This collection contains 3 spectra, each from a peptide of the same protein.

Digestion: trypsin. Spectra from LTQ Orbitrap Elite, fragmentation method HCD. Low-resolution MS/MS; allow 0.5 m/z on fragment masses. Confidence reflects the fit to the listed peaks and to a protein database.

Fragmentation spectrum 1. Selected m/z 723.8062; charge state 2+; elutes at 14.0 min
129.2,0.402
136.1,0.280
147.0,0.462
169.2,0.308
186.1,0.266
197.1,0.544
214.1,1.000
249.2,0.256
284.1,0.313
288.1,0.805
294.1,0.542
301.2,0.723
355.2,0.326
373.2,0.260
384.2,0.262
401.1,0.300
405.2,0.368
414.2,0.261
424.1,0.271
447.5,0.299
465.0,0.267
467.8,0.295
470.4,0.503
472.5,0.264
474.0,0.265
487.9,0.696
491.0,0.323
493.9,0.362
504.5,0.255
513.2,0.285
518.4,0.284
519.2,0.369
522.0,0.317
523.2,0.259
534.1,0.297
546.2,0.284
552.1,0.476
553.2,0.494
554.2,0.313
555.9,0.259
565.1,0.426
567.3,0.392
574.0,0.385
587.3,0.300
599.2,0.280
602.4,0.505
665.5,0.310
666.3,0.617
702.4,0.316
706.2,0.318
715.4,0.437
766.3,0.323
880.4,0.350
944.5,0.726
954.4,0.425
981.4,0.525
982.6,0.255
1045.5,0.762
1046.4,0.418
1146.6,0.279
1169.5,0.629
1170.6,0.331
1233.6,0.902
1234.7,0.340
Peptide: VNSTTDYNEEM(ox)K, firm
Ions assigned: 214.1 (b2), 1233.6 (y10), 1045.5 (y8), 944.5 (y7), 301.2 (b3), 666.3 (y5), 197.1 (b2-NH3), 294.1 (y2), 552.1 (y4), 147.0 (y1), 1046.4 (y8+i), 129.2 (y1-H2O), 574.0 (y9(2+)), 1234.7 (y10+i), 284.1 (b3-NH3), 534.1 (y4-H2O), 136.1 (Imm-Y), 1146.6 (y9), 186.1 (a2), 384.2 (b4-H2O)

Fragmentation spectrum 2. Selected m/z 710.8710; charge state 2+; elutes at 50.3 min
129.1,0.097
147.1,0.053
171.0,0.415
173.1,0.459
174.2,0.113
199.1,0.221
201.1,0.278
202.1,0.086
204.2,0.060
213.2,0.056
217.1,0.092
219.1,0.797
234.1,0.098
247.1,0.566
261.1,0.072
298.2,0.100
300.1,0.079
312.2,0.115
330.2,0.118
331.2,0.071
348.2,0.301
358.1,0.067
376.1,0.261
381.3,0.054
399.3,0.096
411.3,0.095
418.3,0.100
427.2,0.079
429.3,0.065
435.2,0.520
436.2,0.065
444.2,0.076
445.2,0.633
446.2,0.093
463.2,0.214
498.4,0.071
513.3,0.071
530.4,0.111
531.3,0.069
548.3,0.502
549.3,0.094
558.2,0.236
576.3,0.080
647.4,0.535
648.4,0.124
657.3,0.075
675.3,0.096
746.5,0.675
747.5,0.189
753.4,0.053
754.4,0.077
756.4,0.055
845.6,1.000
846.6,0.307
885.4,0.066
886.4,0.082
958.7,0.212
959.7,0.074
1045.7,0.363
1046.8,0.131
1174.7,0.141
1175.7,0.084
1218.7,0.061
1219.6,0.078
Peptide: DMESIVVVLSNSK, firm
Ions assigned: 845.6 (y8), 219.1 (a2), 746.5 (y7), 445.2 (b4-H2O), 247.1 (b2), 647.4 (y6), 435.2 (y4), 548.3 (y5), 1045.7 (y10), 846.6 (y8+i), 348.2 (y3 or a3), 376.1 (b3), 558.2 (b5-H2O), 463.2 (b4), 958.7 (y9), 747.5 (y7+i), 1174.7 (y11), 1046.8 (y10+i), 648.4 (y6+i), 330.2 (y3-H2O), 530.4 (y5-H2O), 418.3 (y4-NH3), 234.1 (y2), 129.1 (y1-H2O), 675.3 (b6), 549.3 (y5+i), 446.2 (b4-H2O+i), 217.1 (y2-NH3), 1175.7 (y11+i), 576.3 (b5), 657.3 (b6-H2O), 959.7 (y9+i), 358.1 (b3-H2O), 436.2 (y4+i), 756.4 (b7-H2O), 147.1 (y1)

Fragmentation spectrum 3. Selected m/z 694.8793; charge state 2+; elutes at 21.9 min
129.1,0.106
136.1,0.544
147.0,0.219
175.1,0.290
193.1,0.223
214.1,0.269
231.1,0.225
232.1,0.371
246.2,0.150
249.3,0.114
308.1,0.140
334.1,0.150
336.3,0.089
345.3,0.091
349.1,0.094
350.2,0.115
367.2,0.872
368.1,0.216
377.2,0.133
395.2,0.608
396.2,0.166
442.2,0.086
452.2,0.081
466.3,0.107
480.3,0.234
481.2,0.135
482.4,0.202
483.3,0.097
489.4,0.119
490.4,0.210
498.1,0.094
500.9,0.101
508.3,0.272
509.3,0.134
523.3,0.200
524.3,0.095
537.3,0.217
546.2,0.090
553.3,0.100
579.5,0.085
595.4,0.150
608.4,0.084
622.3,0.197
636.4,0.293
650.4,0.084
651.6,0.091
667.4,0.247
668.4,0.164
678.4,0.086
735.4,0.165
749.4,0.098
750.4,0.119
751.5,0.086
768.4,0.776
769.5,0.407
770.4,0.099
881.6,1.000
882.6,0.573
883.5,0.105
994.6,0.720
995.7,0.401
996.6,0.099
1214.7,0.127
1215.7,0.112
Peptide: SSGYIITNAHVVK, firm
Ions assigned: 881.6 (y8), 367.2 (a4), 768.4 (y7), 994.6 (y9), 395.2 (b4), 882.6 (y8+i), 136.1 (Imm-Y), 769.5 (y7+i), 995.7 (y9+i), 232.1 (b3), 175.1 (b2), 508.3 (b5), 214.1 (b3-H2O), 667.4 (y6), 480.3 (a5), 147.0 (a2 or y1), 490.4 (b5-H2O), 482.4 (y4), 396.2 (b4+i), 246.2 (y2), 377.2 (b4-H2O), 1214.7 (y11), 750.4 (y7-H2O), 1215.7 (y11+i), 129.1 (y1-H2O), 553.3 (y5), 498.1 (y9(2+)), 651.6 (y12(2+)), 345.3 (y3), 579.5 (y10(2+)), 650.4 (y6-NH3)

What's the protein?
Peptidase S1 and S6 chymotrypsin/Hap (Ccel_1938, B8I3E3, Ruminiclostridium cellulolyticum).

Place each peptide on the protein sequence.
SSGYIITNAHVVK (121-133), DMESIVVVLSNSK (134-146), VNSTTDYNEEMK (338-349).

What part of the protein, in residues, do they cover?
38 of 377 residues, which is 10%.